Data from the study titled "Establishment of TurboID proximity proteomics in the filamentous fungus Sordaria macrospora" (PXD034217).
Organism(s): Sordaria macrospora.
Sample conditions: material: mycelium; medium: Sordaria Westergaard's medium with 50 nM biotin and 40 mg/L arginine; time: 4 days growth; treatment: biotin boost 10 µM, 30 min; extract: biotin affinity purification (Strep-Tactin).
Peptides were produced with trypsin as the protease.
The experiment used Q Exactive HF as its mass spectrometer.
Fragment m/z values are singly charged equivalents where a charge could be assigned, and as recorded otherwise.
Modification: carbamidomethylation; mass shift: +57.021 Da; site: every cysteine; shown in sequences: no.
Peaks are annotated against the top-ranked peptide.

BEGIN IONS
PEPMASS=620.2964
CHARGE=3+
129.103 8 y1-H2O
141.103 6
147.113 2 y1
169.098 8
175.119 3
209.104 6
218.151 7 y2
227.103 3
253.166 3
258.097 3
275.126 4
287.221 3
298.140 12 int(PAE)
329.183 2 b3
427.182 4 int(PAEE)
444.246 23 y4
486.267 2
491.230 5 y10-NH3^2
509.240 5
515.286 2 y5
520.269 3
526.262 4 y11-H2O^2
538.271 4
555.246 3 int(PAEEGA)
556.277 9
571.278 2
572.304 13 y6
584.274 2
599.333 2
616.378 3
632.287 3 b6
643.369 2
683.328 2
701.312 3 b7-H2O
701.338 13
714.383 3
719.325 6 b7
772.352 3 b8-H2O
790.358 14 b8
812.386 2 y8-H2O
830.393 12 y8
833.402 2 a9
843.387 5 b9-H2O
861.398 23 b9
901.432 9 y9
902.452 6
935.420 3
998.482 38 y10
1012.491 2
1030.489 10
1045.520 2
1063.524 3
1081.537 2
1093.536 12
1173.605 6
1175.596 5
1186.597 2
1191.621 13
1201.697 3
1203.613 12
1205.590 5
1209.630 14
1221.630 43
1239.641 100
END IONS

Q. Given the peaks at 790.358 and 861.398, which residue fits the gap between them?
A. The residue matching the gap of 71.040 is alanine (A), residue mass 71.037.

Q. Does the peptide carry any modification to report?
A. Modifications to report: none.

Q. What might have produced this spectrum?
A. KAESSESAAPAEEGAPEAK
ID confidence: 99%